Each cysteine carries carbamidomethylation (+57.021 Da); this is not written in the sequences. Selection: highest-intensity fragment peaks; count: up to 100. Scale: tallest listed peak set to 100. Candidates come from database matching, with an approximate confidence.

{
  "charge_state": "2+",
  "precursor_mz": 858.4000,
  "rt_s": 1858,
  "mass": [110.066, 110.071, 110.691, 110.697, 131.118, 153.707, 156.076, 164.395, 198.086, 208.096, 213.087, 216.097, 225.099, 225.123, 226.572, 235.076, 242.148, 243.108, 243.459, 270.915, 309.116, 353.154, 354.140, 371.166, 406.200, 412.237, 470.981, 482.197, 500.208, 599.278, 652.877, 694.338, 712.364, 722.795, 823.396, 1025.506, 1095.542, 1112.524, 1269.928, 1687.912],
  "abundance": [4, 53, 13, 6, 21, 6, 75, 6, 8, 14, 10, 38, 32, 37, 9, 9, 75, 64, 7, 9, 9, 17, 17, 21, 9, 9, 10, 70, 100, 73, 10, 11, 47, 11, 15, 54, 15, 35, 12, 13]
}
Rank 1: LQSQM[Oxidation]SGQQLVEQSH
Match probability: 99%
Also possible: nothing close
Modified residues: oxidation on M5; Calculated mass: 1714.7944 Da; Precursor mass error: -5.2 ppm; Matched intensity: 80%; Bond coverage: 9 of 14; Observed mass: 1714.785 Da; Order not shown by the fragments: L1-Q2, S3-M5, G7-Q9
Fragment assignments: y4 (500.21), b2 (242.15), y1 (156.08), y5 (599.28), y4-H2O (482.20), y2 (243.11), y9 (1025.51), Imm-H (110.07), y6 (712.36), internal QS (216.10), b2-NH3 (225.12), y10 (1112.52), y2-H2O (225.10), y3 (371.17), y3-H2O (353.15), y3-NH3 (354.14), y7-NH3 (823.40), internal M[Oxidation]S (235.08), internal QS-H2O (198.09)

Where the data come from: Sampled organism(s): Homo sapiens. Fragmented by HCD.